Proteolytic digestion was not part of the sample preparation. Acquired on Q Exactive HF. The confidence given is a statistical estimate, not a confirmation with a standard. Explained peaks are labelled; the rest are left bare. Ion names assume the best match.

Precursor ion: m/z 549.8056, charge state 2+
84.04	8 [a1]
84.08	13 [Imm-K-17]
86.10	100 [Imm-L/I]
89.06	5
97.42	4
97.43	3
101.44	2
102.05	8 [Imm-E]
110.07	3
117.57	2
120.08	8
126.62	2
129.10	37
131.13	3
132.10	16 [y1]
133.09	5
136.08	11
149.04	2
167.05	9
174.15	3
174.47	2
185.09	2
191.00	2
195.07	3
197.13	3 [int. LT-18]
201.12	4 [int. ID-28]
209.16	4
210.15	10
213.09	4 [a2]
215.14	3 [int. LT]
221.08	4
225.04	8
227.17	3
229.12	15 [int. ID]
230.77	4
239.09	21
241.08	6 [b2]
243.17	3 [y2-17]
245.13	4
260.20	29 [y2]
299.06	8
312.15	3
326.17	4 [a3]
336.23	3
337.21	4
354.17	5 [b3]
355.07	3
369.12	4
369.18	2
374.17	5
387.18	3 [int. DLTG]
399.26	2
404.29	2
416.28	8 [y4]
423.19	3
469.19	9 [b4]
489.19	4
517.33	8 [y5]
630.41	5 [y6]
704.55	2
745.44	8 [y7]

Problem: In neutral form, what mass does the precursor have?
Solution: From (m/z − 1.00728) × 2 we get 1097.597 Da.

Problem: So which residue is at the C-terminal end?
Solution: L/I, leucine or isoleucine.

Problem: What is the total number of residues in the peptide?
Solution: Length: 10 residues.

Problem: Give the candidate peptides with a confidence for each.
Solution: [Gln->pyro-Glu]-QEIDLTGVKL 99%

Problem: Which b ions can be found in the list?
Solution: b2, b3 and b4.

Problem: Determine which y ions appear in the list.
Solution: y1, y2, y4, y5, y6 and y7.

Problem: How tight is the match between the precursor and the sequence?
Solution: Error in ppm: -0.2 (calculated m/z 549.8057).

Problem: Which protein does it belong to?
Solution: Isochorismatase domain-containing protein 1 (ISOC1, Q96CN7), residues 169 to 178.